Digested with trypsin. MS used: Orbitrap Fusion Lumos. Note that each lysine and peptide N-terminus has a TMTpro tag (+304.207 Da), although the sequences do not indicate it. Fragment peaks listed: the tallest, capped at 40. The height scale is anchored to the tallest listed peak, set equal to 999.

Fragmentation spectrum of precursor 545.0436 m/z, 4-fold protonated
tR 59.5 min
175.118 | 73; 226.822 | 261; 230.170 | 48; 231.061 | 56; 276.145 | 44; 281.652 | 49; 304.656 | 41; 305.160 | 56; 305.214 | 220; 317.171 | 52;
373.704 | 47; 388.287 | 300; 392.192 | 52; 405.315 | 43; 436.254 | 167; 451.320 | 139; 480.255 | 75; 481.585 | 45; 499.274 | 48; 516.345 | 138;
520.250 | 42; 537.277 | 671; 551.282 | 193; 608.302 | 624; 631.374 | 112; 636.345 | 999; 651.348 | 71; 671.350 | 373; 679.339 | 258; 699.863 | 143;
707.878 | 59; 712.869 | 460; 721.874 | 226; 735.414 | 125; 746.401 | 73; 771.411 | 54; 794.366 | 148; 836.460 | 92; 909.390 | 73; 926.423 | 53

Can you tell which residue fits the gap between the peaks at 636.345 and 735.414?
Gap of 99.069 observed, consistent with residue mass 99.068 for valine (V).

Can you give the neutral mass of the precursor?
2176.145 Da [(m/z − 1.00728) × 4].

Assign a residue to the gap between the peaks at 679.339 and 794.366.
Gap of 115.027 observed, consistent with residue mass 115.027 for aspartate (D).

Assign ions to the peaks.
[(175.118, "y1 +R"), (480.255, "y4 +ASF"), (537.277, "y5 +G"), (636.345, "y6 +V"), (735.414, "y7 +V"), (836.460, "y8 +T"), (436.254, "b1 +M"), (551.282, "b2 +D"), (608.302, "b3 +G"), (679.339, "b4 +A"), (794.366, "b5 +D"), (909.390, "b6 +D"), (671.350, "b7^2 +K"), (721.874, "b8^2 +T"), (771.411, "b9^2 +V"), (305.160, "y2-NH3"), (392.192, "y3-NH3"), (520.250, "y5-NH3"), (712.869, "b8-H2O^2"), (651.348, "a4"), (231.061, "internal DD"), (305.214, "tag ion")]

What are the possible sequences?
MDGADDKTVVGASFR
ID confidence: 0.99

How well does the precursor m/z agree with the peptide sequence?
The deviation from the calculated m/z of 545.0434 is +0.4 ppm.